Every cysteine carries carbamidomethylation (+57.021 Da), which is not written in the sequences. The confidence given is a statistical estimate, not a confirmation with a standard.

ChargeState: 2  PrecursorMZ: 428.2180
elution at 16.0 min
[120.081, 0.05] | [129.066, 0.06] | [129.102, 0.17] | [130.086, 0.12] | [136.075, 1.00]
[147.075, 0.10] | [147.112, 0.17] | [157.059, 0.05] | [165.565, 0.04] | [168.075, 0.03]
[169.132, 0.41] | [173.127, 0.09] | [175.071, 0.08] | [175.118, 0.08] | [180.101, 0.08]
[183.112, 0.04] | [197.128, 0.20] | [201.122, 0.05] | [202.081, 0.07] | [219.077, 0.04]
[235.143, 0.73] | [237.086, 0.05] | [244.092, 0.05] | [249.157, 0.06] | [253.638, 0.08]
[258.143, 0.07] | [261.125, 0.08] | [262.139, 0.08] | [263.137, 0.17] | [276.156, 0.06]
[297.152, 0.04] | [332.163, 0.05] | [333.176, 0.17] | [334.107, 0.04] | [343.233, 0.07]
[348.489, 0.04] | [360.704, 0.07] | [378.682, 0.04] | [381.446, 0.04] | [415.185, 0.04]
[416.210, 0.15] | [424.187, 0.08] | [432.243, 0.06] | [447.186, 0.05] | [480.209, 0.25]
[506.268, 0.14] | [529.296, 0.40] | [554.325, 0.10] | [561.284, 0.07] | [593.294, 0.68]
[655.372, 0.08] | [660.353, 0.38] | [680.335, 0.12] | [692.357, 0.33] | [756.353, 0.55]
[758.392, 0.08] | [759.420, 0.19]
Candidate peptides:
1. VYLM(ox)EGK (0.95)
PTMs: oxidation on M4 | Precursor error: +0.8 ppm | Matched intensity: 60% | From protein: Rab-3-interacting molecule unc-10 (unc-10, Q22366)
Fragment ions: y1-H2O = 129.102; y1-NH3 = 130.086; imm. Y = 136.075; y1 = 147.112; a2 = 235.143; int(LM(ox)) = 261.125; b2 = 263.137; y5++ = 297.152; y3 = 333.176; int(M(ox)EG) = 334.107; y6++ = 378.682; y4-CH4SO = 416.210; int(YLM(ox)) = 424.187; int(LM(ox)EG) = 447.186; y4 = 480.209; y5-CH4SO = 529.296; y5 = 593.294; y6-CH4SO = 692.357; y6 = 756.353

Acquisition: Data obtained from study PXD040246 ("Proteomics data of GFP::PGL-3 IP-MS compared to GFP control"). The specimen is from Caenorhabditis elegans. Experimental condition: material: embryos; treatment: heat stress (26 °C); extract: GFP-Trap immunoprecipitation. Cleavage enzyme: trypsin. Precursors were fragmented using HCD; instrument: Orbitrap Exploris 480.